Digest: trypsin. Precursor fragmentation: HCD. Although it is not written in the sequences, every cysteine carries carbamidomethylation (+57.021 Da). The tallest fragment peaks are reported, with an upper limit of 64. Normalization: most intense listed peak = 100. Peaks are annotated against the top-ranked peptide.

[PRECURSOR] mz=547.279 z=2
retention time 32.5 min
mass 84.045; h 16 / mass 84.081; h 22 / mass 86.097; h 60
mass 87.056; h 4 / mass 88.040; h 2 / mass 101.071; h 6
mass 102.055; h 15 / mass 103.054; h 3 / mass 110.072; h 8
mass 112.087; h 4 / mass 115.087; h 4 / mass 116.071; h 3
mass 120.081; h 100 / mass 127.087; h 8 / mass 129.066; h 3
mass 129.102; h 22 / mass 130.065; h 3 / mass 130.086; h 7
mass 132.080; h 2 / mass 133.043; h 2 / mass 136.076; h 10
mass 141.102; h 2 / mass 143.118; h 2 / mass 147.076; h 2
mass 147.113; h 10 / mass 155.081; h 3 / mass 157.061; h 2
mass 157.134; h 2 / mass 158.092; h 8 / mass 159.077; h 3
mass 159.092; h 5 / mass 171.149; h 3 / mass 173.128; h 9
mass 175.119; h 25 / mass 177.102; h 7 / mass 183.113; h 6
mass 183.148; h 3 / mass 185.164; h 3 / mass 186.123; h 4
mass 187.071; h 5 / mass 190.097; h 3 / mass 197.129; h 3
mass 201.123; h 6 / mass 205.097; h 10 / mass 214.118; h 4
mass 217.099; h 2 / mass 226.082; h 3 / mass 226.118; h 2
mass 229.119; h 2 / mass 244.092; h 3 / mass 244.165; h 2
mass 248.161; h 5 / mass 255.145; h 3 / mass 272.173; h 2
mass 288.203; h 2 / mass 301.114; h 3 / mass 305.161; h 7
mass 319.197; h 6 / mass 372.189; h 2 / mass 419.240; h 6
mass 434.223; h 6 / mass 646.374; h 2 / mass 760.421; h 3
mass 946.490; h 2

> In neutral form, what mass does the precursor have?
The expression (m/z − 1.00728) × 2 evaluates to 1092.543 Da.

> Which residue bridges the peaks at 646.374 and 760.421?
The two peaks differ by 114.047; this matches asparagine (N), residue mass 114.043.

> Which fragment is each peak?
Imm-E-H2O (84.045), Imm-K-NH3 (84.081), Imm-L/I (86.097), Imm-N (87.056), Imm-D (88.040), Imm-E (102.055), Imm-F (120.081), y1-H2O (129.102), y1-NH3 (130.086), y1 (147.113), GE-CO internal (159.077), a2 (177.102), NV-CO internal (186.123), GE internal (187.071), LD-CO internal (201.123), b2 (205.097), NV internal (214.118), EN-H2O internal (226.082), LD internal (229.119), EN internal (244.092), y2 (248.161), GEN internal (301.114), y3 (319.197), y4 (434.223), y6 (646.374), y7 (760.421), y9 (946.490)

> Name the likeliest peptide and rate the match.
#1 FGENVLDATK, probability 99%